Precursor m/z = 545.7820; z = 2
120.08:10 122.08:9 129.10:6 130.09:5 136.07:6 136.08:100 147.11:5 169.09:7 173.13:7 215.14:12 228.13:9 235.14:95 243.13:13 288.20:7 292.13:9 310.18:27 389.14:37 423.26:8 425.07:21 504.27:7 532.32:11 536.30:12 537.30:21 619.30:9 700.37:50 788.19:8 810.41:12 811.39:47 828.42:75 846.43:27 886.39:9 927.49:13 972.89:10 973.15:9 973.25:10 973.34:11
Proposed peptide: YVQYNLYK - 99%
Monoisotopic mass: 1089.5495 Da
Share of listed intensity explained: 64%
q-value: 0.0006
Observed mass: 1089.549 Da
Stretches of unproven order: none
Annotated peaks: y1-H2O = 129.10; y1-NH3 = 130.09; imm(Y) = 136.08; y1 = 147.11; internal VQ = 228.13; a2 = 235.14; internal QY = 292.13; y2 = 310.18; y3 = 423.26; y4 = 537.30; y5 = 700.37; y6-NH3 = 811.39; y6 = 828.42; y7 = 927.49

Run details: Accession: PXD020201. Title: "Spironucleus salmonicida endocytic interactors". The sample was obtained from Spironucleus salmonicida. Experimental condition: extract: native anti-HA co-immunoprecipitation eluate. Cleavage enzyme: trypsin. These spectra were measured on Orbitrap Fusion Lumos.